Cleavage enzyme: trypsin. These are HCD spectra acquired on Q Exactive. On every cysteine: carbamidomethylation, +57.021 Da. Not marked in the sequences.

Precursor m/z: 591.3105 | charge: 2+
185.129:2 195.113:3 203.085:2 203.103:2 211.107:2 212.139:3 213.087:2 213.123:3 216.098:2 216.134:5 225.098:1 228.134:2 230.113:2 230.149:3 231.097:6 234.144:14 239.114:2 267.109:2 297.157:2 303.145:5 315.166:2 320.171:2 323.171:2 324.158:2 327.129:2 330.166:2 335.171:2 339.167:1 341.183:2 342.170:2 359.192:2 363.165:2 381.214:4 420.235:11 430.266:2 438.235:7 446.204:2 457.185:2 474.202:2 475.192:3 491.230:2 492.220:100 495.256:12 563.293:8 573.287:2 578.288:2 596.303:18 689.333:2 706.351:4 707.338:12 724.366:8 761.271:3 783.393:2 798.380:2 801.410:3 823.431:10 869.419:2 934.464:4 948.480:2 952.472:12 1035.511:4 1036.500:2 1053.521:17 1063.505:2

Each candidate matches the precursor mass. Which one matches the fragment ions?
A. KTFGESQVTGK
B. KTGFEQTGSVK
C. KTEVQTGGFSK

C

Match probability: 99%
Assigned peaks: 203.103 is int. TE-CO, 212.139 is b2-H2O, 213.087 is int. TE-H2O, 213.123 is b2-NH3, 216.098 is int. TGG, 216.134 is y2-H2O, 228.134 is int. VQ, 230.113 is int. QT, 230.149 is b2, 231.097 is int. TE, 234.144 is y2, 330.166 is int. TEV, 341.183 is b3-H2O, 342.170 is b3-NH3, 359.192 is b3, 363.165 is int. TGGF, 381.214 is y3, 438.235 is y4, 495.256 is y5, 578.288 is y6-H2O, 596.303 is y6, 706.351 is y7-H2O, 707.338 is y7-NH3, 724.366 is y7, 783.393 is b8-H2O, 801.410 is b8, 823.431 is y8, 934.464 is y9-H2O, 948.480 is b9, 952.472 is y9, 1035.511 is b10, 1036.500 is y10-NH3, 1053.521 is y10